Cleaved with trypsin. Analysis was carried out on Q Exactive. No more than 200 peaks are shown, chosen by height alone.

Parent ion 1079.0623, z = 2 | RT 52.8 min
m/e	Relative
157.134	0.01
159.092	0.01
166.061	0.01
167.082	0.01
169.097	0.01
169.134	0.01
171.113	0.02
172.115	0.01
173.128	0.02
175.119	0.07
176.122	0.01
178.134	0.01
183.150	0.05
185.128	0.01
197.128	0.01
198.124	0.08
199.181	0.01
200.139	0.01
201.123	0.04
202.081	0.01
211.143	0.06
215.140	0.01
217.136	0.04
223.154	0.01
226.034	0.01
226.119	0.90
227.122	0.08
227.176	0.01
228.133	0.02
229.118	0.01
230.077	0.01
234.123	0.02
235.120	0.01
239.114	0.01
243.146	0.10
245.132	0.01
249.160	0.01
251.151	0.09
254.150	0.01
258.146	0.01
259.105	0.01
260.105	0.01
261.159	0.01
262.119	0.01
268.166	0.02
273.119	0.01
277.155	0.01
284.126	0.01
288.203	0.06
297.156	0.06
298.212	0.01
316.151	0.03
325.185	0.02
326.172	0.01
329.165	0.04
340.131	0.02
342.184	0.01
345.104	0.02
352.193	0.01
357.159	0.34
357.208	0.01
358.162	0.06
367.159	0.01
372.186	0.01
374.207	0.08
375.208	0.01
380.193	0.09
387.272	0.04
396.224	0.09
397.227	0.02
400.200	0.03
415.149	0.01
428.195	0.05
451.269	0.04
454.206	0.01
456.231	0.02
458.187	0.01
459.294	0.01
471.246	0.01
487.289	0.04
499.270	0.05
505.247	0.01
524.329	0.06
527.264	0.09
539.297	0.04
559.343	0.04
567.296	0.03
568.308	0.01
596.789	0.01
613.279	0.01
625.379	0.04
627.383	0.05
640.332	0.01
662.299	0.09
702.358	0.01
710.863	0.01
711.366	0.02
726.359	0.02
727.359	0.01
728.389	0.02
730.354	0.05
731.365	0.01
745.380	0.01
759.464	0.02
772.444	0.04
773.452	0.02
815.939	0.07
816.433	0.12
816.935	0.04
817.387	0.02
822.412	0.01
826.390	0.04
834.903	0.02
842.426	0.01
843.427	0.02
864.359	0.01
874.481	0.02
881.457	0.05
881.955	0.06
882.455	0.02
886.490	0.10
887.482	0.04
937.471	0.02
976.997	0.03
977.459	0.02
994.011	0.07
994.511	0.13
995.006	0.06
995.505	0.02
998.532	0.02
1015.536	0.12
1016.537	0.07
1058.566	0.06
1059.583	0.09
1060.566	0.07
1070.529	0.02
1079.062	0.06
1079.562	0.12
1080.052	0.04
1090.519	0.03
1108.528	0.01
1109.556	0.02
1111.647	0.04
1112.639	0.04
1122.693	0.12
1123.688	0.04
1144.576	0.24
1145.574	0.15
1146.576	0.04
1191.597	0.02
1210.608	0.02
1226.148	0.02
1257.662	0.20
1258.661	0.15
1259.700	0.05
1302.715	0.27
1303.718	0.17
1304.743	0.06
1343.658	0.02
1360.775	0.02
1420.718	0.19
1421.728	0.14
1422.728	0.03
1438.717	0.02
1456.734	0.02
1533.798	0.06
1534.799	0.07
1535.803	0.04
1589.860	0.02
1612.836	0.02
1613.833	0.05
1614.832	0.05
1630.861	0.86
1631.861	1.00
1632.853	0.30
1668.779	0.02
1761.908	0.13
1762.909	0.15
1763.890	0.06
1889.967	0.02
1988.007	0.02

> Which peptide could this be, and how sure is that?
* VAPQMPLYIEENFTHVLR - 99%

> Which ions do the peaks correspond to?
- y1, 175.119
- y2, 288.203
- y3, 387.272
- y4, 524.329
- y5, 625.379
- y6, 772.444
- y7, 886.490
- y8, 1015.536
- y9, 1144.576
- y10, 1257.662
- y11, 1420.718
- y11++, 710.863
- y12, 1533.798
- y13, 1630.861
- y13++, 815.939
- y14, 1761.908
- y14++, 881.457
- y15, 1889.967
- y16++, 994.011
- b2, 171.113
- b3, 268.166
- b4, 396.224
- b5, 527.264
- y11-NH3++, 702.358
- y13-H2O, 1612.836
- y13-NH3, 1613.833
- a5, 499.270
- precursor++, 1079.062
- int APQ, 297.156
- int MPL, 342.184
- int PQM, 357.159
- int PLY, 374.207
- int APQM, 428.195
- int THVL, 451.269
- int PLYI, 487.289
- int MPLY, 505.247
- int PQMPL, 567.296
- int PLYIEE, 745.380
- y1 isotope, 176.122
- int PQM isotope, 358.162
- int PLY isotope, 375.208
- b4 isotope, 397.227
- y11++ isotope, 711.366
- y6 isotope, 773.452
- y13++ isotope, 816.433
- y13++ 2nd isotope, 816.935
- y14++ isotope, 881.955
- y14++ 2nd isotope, 882.455
- y16++ isotope, 994.511
- y16++ 2nd isotope, 995.006
- y16++ 3rd isotope, 995.505
- y8 isotope, 1016.537
- precursor++ isotope, 1079.562
- y9 isotope, 1145.574
- y9 2nd isotope, 1146.576
- y10 isotope, 1258.661
- y11 isotope, 1421.728
- y11 2nd isotope, 1422.728
- y12 isotope, 1534.799
- y12 2nd isotope, 1535.803
- y13-NH3 isotope, 1614.832
- y13 isotope, 1631.861
- y13 2nd isotope, 1632.853
- y14 isotope, 1762.909

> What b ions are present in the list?
b2, b3, b4 and b5.

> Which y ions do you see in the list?
y1, y2, y3, y4, y5, y6, y7, y8, y9, y10, y11, y12, y13, y14, y15 and y16.

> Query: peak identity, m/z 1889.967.
The m/z 1889.967 peak is y15, meaning the last 15 residues (QMPLYIEENFTHVLR), charge 1+.